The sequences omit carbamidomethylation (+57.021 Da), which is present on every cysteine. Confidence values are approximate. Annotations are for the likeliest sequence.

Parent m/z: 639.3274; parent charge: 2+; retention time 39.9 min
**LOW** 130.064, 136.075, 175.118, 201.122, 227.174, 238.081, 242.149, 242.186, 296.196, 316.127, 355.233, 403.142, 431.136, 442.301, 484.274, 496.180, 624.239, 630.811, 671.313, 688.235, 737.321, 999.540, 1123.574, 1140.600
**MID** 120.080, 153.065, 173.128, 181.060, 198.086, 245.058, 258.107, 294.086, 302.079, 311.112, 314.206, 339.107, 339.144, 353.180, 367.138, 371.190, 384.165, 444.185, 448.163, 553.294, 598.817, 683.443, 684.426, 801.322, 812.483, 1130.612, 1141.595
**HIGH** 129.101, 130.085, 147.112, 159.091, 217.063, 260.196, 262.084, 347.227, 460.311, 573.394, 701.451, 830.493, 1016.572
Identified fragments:
m/z 147.112: y1 +K
m/z 260.196: y2 +L
m/z 347.227: y3 +S
m/z 460.311: y4 +L
m/z 573.394: y5 +L
m/z 701.451: y6 +Q
m/z 830.493: y7 +E
m/z 1016.572: y8 +W
m/z 1130.612: y9 +N
m/z 262.084: b2 +M[Oxidation]N
m/z 448.163: b3 +W
m/z 129.101: y1-H2O
m/z 130.085: y1-NH3
m/z 242.186: y2-H2O
m/z 442.301: y4-H2O
m/z 683.443: y6-H2O
m/z 684.426: y6-NH3
m/z 812.483: y7-H2O
m/z 999.540: y8-NH3
m/z 198.086: b2-CH4SO
m/z 245.058: b2-NH3
m/z 384.165: b3-CH4SO
m/z 431.136: b3-NH3
m/z 688.235: b5-NH3
m/z 801.322: b6-NH3
m/z 630.811: parent-NH3++
m/z 173.128: LS-CO internal
m/z 201.122: LS internal
m/z 227.174: LL internal
m/z 242.149: QL internal
m/z 258.107: EQ internal
m/z 296.196: LLS-H2O internal
m/z 314.206: LLS internal
m/z 316.127: WE internal
m/z 353.180: EQL-H2O internal
m/z 355.233: QLL internal
m/z 371.190: EQL internal
m/z 444.185: WEQ internal
m/z 484.274: EQLL internal
m/z 159.091: W immonium
Assignment: M[Oxidation]NWEQLLSLK, probability 99%
Modified residues: oxidation on M1 | Elemental formula: C57H92N14O17S | Calculated mass: 1276.6486 Da | Share of listed intensity explained: 75% | Cleavages seen: 9 of 9 | Protein match: Deoxyguanosinetriphosphate triphosphohydrolase (Fjoh_1521, A5FJS0) | Order not fixed by the main ion series: none

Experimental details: Source species: Flavobacterium johnsoniae UW101. Sample details: strain: UW101; material: soluble fraction; extract: SDS-PAGE gel bands, trypsin digest. Digested with trypsin. Run on Orbitrap Fusion Lumos.